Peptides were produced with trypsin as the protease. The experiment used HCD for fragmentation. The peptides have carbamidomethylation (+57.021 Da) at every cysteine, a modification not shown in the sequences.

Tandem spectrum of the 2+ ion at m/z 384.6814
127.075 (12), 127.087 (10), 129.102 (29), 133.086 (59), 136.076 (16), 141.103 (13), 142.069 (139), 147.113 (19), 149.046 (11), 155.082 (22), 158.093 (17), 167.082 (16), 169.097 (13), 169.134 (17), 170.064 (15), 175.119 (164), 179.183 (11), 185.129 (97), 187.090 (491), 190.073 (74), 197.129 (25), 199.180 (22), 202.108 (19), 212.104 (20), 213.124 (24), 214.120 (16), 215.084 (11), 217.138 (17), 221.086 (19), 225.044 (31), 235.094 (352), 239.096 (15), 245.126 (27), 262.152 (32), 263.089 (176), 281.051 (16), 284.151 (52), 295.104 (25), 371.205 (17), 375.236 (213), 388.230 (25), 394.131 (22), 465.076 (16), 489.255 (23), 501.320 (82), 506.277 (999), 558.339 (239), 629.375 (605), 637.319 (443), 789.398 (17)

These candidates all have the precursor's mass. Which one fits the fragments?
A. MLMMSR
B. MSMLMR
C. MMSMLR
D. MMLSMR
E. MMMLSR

E

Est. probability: 99%
Peaks accounted for:
175.119 y1
262.152 y2
375.236 y3
506.277 y4
637.319 y5
263.089 b2
394.131 b3
158.093 y1-NH3
245.126 y2-NH3
489.255 y4-NH3
235.094 a2